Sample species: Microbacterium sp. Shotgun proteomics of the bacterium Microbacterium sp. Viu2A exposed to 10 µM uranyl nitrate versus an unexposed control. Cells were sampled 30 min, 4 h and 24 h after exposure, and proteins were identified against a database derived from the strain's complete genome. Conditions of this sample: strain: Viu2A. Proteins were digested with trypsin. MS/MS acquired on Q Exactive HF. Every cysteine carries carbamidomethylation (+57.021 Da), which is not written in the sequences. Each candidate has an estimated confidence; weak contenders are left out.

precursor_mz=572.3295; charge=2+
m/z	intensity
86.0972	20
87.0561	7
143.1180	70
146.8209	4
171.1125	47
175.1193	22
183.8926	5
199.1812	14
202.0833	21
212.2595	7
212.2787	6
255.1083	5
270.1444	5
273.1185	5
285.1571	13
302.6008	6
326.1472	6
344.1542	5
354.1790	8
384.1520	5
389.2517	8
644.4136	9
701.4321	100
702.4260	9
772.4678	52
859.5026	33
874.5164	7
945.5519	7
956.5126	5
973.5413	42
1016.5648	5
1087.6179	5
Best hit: AVNSAGAALLTR
Confidence: confident
Modified residues: none | Error: +3.2 ppm | Explained intensity: 83% | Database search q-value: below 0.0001 | Observed mass: 1142.644 Da
Annotated peaks: 86.0972 [immonium L/I]; 87.0561 [immonium N]; 143.1180 [a2]; 171.1125 [b2]; 175.1193 [y1]; 202.0833 [NS internal]; 255.1083 [NSA-H2O internal]; 273.1185 [NSA internal]; 285.1571 [b3]; 354.1790 [b4-H2O]; 389.2517 [y3]; 644.4136 [y6]; 701.4321 [y7]; 772.4678 [y8]; 859.5026 [y9]; 956.5126 [y10-NH3]; 973.5413 [y10]